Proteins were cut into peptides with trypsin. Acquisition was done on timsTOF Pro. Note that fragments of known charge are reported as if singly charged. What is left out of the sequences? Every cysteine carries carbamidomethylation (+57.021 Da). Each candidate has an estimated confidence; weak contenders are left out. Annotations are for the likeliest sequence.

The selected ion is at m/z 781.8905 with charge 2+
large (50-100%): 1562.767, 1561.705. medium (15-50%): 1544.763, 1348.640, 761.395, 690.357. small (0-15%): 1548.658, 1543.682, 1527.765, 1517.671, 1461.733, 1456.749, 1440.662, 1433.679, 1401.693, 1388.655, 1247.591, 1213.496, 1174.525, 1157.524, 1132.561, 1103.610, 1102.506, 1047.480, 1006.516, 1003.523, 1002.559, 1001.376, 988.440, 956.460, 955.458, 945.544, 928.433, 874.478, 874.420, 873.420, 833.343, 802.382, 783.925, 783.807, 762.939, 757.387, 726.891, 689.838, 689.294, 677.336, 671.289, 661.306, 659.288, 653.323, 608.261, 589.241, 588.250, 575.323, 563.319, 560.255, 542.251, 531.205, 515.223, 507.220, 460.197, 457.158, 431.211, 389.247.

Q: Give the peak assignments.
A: 389.25 -> y2 +K[+86.0368]R | 575.32 -> y3 +W | 690.36 -> y4 +D | 761.40 -> y5 +A | 874.48 -> y6 +L | 1003.52 -> y7 +E | 1132.56 -> y8 +E | 1247.59 -> y9 +D | 1348.64 -> y10 +T | 1461.73 -> y11 +L | 431.21 -> b4 | 560.26 -> b5 +E | 689.29 -> b6 +E | 802.38 -> b7 +L | 873.42 -> b8 +A | 988.44 -> b9 +D | 1174.53 -> b10 +W | 1388.66 -> b11 +K[+86.0368] | 542.25 -> b5-H2O | 671.29 -> b6-H2O | 661.31 -> a6 | 1562.77 -> p

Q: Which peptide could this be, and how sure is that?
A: TLTDEELADWK[+86.0368]R
Est. probability: 90%